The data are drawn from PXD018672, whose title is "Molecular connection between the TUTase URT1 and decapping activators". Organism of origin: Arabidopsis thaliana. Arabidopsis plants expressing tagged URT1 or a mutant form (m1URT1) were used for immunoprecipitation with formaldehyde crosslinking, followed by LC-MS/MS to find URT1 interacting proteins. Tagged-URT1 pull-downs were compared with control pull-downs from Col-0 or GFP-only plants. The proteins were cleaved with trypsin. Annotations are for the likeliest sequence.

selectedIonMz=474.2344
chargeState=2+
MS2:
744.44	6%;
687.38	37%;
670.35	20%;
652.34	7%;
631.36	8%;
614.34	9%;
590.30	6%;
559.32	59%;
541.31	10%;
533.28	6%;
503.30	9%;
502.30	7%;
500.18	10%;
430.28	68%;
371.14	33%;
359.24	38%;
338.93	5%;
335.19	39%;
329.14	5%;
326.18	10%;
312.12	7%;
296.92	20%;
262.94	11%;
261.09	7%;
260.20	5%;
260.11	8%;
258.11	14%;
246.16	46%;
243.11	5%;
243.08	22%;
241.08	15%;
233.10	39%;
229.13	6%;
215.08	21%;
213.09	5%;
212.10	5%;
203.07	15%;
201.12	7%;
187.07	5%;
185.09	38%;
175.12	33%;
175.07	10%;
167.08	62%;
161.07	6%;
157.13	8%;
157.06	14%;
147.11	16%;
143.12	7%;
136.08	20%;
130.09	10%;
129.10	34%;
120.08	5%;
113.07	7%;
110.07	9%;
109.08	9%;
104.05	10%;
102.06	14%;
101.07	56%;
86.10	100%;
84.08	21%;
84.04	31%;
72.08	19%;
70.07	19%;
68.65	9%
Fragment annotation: {"y1": 175.12, "y2": 246.16, "y3": 359.24, "y4": 430.28, "y5": 559.32, "y6": 687.38, "b2": 261.09, "y2-NH3": 229.13, "y5-H2O": 541.31, "y6-NH3": 670.35, "y6-H2O++": 335.19, "b2-H2O": 243.08, "b3-H2O": 371.14, "b4-H2O": 500.18, "a1": 102.06, "a2": 233.10, "internal QE": 258.11, "internal MQ": 260.11, "internal QEA": 329.14, "imm(E-H2O)": 84.04, "imm(L/I)": 86.10, "imm(Q)": 101.07, "imm(M)": 104.05}
Peptide call: EMQEALAR
ID confidence: high
Modified residues: none
Elemental formula: C38H66N12O14S
Theoretical neutral mass: 946.4542 Da
Precursor mass error: +0.0 ppm
Share of listed intensity explained: 58%
Cleavages seen: 6 of 7
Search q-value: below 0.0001
Order not shown by the fragments: E1-M2